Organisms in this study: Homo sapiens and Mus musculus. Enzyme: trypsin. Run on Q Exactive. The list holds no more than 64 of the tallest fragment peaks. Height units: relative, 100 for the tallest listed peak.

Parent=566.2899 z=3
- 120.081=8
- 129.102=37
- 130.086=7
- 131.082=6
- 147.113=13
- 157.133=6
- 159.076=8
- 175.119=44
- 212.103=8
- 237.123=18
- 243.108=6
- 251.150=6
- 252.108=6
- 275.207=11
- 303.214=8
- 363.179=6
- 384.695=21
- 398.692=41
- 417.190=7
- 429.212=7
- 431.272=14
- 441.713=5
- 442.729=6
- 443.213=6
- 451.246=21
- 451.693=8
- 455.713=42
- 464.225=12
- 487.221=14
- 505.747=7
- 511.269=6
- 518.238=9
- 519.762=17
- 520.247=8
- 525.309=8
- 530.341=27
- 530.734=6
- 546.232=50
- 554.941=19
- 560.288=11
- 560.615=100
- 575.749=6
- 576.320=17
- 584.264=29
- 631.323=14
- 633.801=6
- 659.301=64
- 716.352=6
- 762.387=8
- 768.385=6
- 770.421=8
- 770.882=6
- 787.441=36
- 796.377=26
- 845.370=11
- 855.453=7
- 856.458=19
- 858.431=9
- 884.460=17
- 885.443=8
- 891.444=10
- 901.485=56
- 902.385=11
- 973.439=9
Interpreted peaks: 175.119 y1 | 243.108 int(NQ) | 251.150 int(LH) | 252.108 int(HN) | 303.214 y2 | 398.692 b6++ | 417.190 b3 | 431.272 y3 | 442.729 y7-NH3++ | 451.246 y7++ | 455.713 b7++ | 518.238 a4 | 530.341 y4 | 546.232 b4 | 560.288 parent-H2O+++ | 560.615 parent-NH3+++ | 575.749 b9-NH3++ | 576.320 y9++ | 584.264 b9++ | 633.801 b10++ | 768.385 a6 | 770.421 y6-NH3 | 770.882 y12++ | 787.441 y6 | 796.377 b6 | 884.460 y7-NH3 | 901.485 y7
Interpretation: RMEELHNQEVQKR (0.99)
Mods: none
Calculated monoisotopic mass: 1695.8475 Da
Precursor error: +0.2 ppm
Backbone bonds with an ion: 9 of 12
Order not fixed by the main ion series: M2-E3, L5-H6, Q8-E9